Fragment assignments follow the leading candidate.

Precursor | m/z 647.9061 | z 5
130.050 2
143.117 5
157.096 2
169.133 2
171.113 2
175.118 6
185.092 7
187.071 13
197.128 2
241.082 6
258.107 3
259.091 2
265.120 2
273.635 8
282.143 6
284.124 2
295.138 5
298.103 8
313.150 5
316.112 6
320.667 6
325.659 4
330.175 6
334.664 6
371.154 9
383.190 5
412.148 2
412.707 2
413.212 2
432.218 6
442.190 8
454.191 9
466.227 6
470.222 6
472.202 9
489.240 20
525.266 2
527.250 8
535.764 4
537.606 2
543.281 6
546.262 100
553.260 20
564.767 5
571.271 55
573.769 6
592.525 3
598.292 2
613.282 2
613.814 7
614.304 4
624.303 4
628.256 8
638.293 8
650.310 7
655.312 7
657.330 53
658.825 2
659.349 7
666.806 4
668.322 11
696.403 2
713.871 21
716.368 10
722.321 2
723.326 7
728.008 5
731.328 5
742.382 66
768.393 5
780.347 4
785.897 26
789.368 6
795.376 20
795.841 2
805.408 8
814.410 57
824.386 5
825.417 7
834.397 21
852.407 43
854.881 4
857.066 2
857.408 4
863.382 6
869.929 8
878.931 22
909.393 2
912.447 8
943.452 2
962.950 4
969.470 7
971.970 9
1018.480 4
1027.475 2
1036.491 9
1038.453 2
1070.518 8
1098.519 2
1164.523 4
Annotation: int. GL-CO = 143.117, int. PS-CO = 157.096, a(2) = 169.133, int. GL = 171.113, y(1) = 175.118, int. PS = 185.092, int. GE = 187.071, b(2) = 197.128, int. EE-H2O = 241.082, int. QE = 258.107, int. EE = 259.091, y(5)-NH3 2+ = 265.120, y(5) 2+ = 273.635, int. PPS = 282.143, int. PGE = 284.124, int. PSQ-H2O = 295.138, int. EGE-H2O = 298.103, int. PSQ = 313.150, int. EGE = 316.112, y(6) 2+ = 330.175, int. PSGE = 371.154, int. TPPS = 383.190, y(3) = 432.218, int. PSQE = 442.190, int. PPSPS = 466.227, b(5) = 470.222, int. PSGET = 472.202, y(4) = 489.240, int. PGEAGL = 525.266, y(11)-NH3 2+ = 527.250, y(11) 2+ = 535.764, y(5) = 546.262, b(6)-H2O = 553.260, b(6) = 571.271, y(12) 2+ = 613.814, int. PSQEGE = 628.256, b(7)-H2O = 650.310, y(13) 2+ = 657.330, y(6) = 659.349, b(7) = 668.322, y(14) 2+ = 713.871, y(7) = 716.368, y(15) 2+ = 742.382, y(16) 2+ = 785.897, y(24) 3+ = 795.376, y(17)-H2O 2+ = 805.408, y(17) 2+ = 814.410, y(25) 3+ = 824.386, b(9)-H2O = 834.397, b(9) = 852.407, y(18)-H2O 2+ = 869.929, y(18) 2+ = 878.931, y(19) 2+ = 943.452, y(20)-H2O 2+ = 962.950, y(20) 2+ = 971.970, b(11)-H2O = 1018.480, y(21)-H2O 2+ = 1027.475, b(11) = 1036.491, y(11) = 1070.518
Suggested sequence: VPSGETPPSPSQEGEEGSGLSRPGEAGLGGQER [near certain]
Modifications: none; Monoisotopic mass: 3234.5025 Da; Share of listed intensity explained: 82%; Bond coverage: 23 of 32; From protein: Zinc finger protein 219 (ZNF219, Q9P2Y4); Position in protein: 690-722; Precursor neutral mass: 3234.494 Da; Order not shown by the fragments: V1-P2, S3-E5, P10-S11, Q12-E13, P23-A26, Q31-E32

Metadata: The biological material was derived from Homo sapiens. Digestion was done with trypsin. Fragmentation: HCD.